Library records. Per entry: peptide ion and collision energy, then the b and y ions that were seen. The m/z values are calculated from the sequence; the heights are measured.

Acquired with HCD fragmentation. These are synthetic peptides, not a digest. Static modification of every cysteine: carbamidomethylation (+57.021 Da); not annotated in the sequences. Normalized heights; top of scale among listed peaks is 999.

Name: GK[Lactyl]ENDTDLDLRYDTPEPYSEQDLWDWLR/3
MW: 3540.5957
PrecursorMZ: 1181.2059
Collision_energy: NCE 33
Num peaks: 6
175.119 999 y1
258.145 188 b2
288.203 457 y2
387.187 168 b3
501.230 487 b4
616.257 160 b5

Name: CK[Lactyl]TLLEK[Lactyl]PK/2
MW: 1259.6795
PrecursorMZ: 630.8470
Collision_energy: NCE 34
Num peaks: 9
147.113 452 y1
244.166 737 y2
444.282 436 y3
573.324 261 y4
686.408 340 y5
688.370 301 b5
799.492 346 y6
900.540 999 y7
1100.656 101 y8

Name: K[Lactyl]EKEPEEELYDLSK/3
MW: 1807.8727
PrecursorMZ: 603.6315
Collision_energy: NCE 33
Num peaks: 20
147.113 420 y1
234.145 565 y2
294.155 142 b4^2
330.166 338 b2
342.682 360 b5^2
347.229 379 y3
369.705 97 y6^2
407.203 213 b6^2
458.261 110 b3
462.256 505 y4
471.724 159 b7^2
536.246 185 b8^2
587.304 862 b4
625.319 999 y5
738.403 741 y6
813.399 276 b6
867.446 379 y7
942.441 288 b7
996.488 335 y8
1071.484 243 b8

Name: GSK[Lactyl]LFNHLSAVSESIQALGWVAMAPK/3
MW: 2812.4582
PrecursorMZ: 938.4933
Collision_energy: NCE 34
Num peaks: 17
147.113 598 y1
244.166 999 y2
259.144 185 y5^2
315.203 462 y3
345.177 246 b3
446.243 336 y4
485.261 180 b8^2
517.280 577 y5
802.428 316 y7
856.431 333 b7
859.449 754 y8
969.515 294 b8
972.534 442 y9
1043.571 251 y10
1127.584 720 b10
1171.629 561 y11
1226.653 970 b11

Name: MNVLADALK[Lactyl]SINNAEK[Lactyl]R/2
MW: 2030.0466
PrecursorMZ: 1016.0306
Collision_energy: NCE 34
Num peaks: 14
175.119 999 y1
246.091 574 b2
345.159 350 b3
375.235 182 y2
504.278 89 y3
644.307 80 b6
803.401 255 y6
916.485 216 y7
1003.517 378 y8
1203.633 291 y9
1316.717 143 y10
1387.754 146 y11
1502.781 153 y12
1573.818 88 y13

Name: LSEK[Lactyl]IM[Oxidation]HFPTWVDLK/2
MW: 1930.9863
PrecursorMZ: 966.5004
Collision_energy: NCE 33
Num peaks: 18
147.113 767 y1
201.123 204 b2
260.197 883 y2
330.166 258 b3
375.224 412 y3
474.292 255 y4
530.282 466 b4
636.818 67 b10^2
643.366 118 b5
660.372 189 y5
858.472 999 y7
927.460 292 b7
1005.540 333 y8
1074.529 456 b8
1142.599 337 y9
1272.629 215 b10
1289.635 170 y10
1672.804 145 b13

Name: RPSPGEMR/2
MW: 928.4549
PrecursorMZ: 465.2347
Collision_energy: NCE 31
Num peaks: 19
175.119 446 y1
219.627 1 b4^2
248.137 5 b5^2
254.161 97 b2
295.142 41 y5^2
306.159 999 y2
312.659 17 b6^2
338.658 15 y6^2
341.193 53 b3
378.179 11 b7^2
387.184 95 y7^2
435.202 34 y3
492.223 18 y4
495.267 55 b5
589.276 132 y5
624.310 793 b6
676.308 75 y6
755.350 144 b7
773.361 470 y7

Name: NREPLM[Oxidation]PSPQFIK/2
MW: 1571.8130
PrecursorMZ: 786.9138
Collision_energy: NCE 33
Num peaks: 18
147.113 643 y1
260.197 477 y2
271.151 151 b2
379.187 265 b6^2
400.194 245 b3
407.265 332 y3
471.229 154 b8^2
519.755 68 b9^2
583.785 270 b10^2
610.331 311 b5
632.377 339 y5
657.319 336 b11^2
757.366 999 b6
816.461 344 y7
941.451 530 b8
1166.562 506 b10
1313.631 410 b11
1426.715 90 b12

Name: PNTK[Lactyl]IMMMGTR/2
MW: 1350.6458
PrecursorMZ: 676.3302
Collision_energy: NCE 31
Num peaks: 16
175.119 621 y1
212.103 758 b2
313.151 558 b3
333.188 345 y3
464.229 318 y4
510.240 59 b8^2
513.267 466 b4
595.269 391 y5
626.351 207 b5
627.804 25 y10^2
726.310 999 y6
839.394 966 y7
1039.510 308 y8
1140.557 416 y9
1177.541 35 b10
1254.600 261 y10

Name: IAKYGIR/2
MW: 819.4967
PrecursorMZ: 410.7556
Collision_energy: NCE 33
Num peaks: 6
175.119 999 y1
185.128 495 b2
288.203 92 y2
345.224 213 y3
508.288 163 y4
707.420 855 y6

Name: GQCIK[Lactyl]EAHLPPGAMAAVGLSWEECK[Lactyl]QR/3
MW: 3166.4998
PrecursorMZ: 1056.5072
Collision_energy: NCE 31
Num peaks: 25
175.119 205 y1
186.087 23 b2
303.178 26 y2
394.684 12 b6^2
503.294 41 y3
663.324 17 y4
680.838 13 b12^2
682.817 18 y10^2
716.356 12 b13^2
767.870 14 y12^2
788.361 9 b6
792.367 8 y5
803.388 6 y13^2
852.913 10 b16^2
904.427 14 y15^2
930.958 76 b18^2
932.938 32 y16^2
1086.532 999 y19^2
1253.099 12 b23^2
1303.646 39 b11
1307.605 46 y9
1333.114 67 b24^2
1364.626 51 y10
1534.732 6 y12
1562.745 14 b14

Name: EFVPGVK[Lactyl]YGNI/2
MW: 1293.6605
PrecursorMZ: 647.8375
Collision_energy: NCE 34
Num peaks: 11
132.102 87 y1
246.145 111 y2
277.118 999 b2
303.166 26 y3
376.187 80 b3
466.230 76 y4
530.261 75 b5
629.329 56 b6
666.346 87 y5
829.445 37 b7
919.488 414 y8

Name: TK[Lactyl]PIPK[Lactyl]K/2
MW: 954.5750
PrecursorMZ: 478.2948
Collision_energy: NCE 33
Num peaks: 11
147.113 28 y1
302.171 157 b2
327.713 11 y5^2
347.229 55 y2
399.224 8 b3
427.771 17 y6^2
444.282 999 y3
512.308 6 b4
557.366 32 y4
654.419 261 y5
854.535 4 y6

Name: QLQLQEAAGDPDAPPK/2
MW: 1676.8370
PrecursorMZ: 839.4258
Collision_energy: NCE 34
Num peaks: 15
147.113 426 y1
242.150 367 b2
244.166 269 y2
341.218 999 y3
370.208 284 b3
412.255 453 y4
624.335 595 y6
718.854 660 y14^2
775.396 115 y15^2
796.384 234 y8
867.421 172 y9
938.458 190 y10
1067.500 190 y11
1308.643 167 y13
1436.702 212 y14